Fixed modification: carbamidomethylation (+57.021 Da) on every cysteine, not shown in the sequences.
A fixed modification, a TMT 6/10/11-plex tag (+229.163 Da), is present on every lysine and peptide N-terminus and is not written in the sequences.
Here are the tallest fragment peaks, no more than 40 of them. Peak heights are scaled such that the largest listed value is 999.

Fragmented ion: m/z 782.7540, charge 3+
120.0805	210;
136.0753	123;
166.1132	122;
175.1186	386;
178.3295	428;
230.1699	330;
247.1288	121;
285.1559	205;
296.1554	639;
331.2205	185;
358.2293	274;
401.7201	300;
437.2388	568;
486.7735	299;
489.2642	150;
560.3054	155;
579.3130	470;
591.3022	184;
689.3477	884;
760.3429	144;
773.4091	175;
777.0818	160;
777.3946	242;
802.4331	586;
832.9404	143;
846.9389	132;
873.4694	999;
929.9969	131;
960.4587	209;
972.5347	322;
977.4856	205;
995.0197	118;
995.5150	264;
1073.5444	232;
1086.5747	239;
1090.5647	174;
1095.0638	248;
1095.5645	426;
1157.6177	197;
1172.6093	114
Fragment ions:
873.4694: b6
689.3477: b4
296.1554: y4^2
802.4331: b5
175.1186: y1
230.1699: intact tag
972.5347: b7
358.2293: b1
995.5150: y18^2 isotope
1086.5747: b8
1073.5444: y9-17
960.4587: y8-17
285.1559: int. AVN
977.4856: y8
1157.6177: b9
331.2205: y2
591.3022: y4
1090.5647: y9
777.0818: parent-17^3
560.3054: b3
489.2642: b2
760.3429: y6-17
166.1132: y2^2
995.0197: y18^2
1172.6093: y10-17
Call: QMAEIAVNAVLTVADMERR, probability 99%
Molecular formula: C96[13C]4H173N28[15N]O31S2 | Mass error: +0.1 ppm | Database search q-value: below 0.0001 | From protein: T-complex protein 1 subunit epsilon (CCT5, P48643) | Organism: Homo sapiens

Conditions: The biological material was derived from Homo sapiens. Recorded for this sample: material: cultured cells. Proteins were subjected to digestion with trypsin. Acquisition details: instrument Orbitrap Fusion Lumos, fragmentation HCD.